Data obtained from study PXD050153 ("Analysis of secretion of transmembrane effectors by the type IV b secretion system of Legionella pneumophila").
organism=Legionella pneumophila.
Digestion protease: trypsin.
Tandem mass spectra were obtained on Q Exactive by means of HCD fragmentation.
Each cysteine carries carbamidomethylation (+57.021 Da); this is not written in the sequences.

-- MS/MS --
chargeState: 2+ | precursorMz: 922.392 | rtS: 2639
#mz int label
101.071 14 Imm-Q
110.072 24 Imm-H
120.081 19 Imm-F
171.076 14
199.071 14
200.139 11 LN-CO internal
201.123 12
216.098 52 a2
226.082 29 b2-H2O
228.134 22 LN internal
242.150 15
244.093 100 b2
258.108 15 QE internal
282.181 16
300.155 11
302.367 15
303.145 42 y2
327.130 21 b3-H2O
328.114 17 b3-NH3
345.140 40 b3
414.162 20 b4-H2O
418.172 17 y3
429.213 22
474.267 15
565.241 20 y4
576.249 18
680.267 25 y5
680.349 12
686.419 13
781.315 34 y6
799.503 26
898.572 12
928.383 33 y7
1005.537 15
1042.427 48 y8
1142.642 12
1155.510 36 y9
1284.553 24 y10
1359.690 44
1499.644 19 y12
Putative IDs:
* NETSQELNFTDFDHF	99%
Mods: none | Intensity explained: 70% | Cleavages seen: 11 of 14 | Measured neutral mass: 1842.769 Da | Order taken from the database: N1-E2, S4-Q5, H14-F15